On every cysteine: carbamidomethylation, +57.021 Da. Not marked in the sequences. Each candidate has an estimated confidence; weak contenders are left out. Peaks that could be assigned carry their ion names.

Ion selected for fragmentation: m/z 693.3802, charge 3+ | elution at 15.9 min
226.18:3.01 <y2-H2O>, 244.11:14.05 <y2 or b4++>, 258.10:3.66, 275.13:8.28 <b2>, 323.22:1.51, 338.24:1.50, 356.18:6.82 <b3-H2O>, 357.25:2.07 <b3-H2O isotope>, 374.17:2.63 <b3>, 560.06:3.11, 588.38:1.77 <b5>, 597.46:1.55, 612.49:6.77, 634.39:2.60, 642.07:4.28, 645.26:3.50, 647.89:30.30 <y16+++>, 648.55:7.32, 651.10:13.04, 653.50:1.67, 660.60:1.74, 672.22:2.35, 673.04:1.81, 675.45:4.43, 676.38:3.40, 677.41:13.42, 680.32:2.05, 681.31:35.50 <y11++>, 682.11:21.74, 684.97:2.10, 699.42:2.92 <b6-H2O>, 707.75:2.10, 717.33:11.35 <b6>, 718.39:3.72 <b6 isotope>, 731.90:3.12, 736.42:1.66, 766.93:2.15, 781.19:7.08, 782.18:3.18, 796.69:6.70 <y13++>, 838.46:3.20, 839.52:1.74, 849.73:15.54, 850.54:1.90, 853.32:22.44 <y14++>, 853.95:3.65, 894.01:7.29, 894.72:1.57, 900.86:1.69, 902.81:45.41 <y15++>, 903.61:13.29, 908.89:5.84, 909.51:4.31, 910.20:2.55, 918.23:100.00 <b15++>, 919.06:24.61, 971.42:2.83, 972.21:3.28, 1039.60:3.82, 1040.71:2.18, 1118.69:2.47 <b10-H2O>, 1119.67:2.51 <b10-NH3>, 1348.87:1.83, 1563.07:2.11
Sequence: HHVLTEPPKPLQWRDPK
Assignment confidence: confident
PTMs: none; Explained intensity: 57%; Bond coverage: 7 of 16; Protein match: Uncharacterized protein (Tb09.211.2430, Q38DR3); Protein positions: 26-42; Protein's organism: Trypanosoma brucei; Precursor neutral mass: 2077.119 Da; Stretches of unproven order: P7-D15, P16-K17

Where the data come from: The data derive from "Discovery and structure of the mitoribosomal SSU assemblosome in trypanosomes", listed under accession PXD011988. Sample origin: Trypanosoma brucei brucei TREU927. Experimental condition: strain: TREU927; material: affinity-purified mitoribosomal small subunit assembly intermediate. For digestion, trypsin was used. These spectra were measured on LTQ Orbitrap Elite. The fragment scans are low resolution (about ±0.5 m/z).